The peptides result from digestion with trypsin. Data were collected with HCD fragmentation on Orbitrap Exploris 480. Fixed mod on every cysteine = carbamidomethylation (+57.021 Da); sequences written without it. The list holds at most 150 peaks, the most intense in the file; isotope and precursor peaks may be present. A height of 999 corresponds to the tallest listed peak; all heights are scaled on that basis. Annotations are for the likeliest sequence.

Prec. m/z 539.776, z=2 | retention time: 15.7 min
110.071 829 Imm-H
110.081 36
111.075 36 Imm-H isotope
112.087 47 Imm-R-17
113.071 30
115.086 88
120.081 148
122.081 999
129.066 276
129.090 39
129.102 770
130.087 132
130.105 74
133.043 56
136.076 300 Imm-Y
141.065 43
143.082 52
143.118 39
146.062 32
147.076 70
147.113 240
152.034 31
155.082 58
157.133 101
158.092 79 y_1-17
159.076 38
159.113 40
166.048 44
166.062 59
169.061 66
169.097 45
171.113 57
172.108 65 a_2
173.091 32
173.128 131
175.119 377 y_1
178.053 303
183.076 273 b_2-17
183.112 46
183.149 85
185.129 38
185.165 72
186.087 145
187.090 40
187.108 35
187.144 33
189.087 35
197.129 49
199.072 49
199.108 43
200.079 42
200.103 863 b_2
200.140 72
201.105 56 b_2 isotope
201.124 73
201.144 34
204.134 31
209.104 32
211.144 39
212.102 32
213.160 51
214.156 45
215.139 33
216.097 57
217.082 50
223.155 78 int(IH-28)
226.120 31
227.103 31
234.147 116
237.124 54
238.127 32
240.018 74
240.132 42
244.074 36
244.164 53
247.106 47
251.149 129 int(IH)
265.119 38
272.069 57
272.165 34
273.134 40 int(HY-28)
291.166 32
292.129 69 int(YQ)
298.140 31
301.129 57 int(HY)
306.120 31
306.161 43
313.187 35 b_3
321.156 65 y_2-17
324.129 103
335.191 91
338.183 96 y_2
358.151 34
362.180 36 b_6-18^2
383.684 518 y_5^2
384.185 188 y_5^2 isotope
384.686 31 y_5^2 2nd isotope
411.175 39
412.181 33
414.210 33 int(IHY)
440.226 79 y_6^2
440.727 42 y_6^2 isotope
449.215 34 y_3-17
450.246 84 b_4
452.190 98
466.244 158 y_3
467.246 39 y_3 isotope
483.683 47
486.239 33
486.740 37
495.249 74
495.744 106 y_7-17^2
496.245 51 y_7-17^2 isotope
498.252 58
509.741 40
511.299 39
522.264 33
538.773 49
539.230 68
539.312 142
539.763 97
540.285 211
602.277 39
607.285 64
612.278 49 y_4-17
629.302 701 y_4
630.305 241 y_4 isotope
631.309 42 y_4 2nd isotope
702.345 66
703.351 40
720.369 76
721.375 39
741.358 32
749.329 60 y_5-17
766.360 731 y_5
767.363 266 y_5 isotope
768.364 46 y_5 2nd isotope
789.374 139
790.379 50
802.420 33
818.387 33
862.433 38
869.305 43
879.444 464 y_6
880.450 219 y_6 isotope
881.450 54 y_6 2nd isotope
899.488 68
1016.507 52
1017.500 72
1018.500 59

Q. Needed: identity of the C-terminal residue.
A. Residue: arginine (R).

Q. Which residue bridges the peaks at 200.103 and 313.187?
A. The gap comes to 113.084. The residue that fits is leucine or isoleucine (L/I), residue mass 113.084.

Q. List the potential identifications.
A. AQIHYQYR (confident)

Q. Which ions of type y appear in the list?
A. y1, y2, y3, y4, y5 and y6.

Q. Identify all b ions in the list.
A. b2, b3 and b4.

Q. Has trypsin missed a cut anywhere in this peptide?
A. No, none.

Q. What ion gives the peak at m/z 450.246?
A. Assignment for m/z 450.246: b_4, i.e. the first 4 residues (AQIH), charge 1+.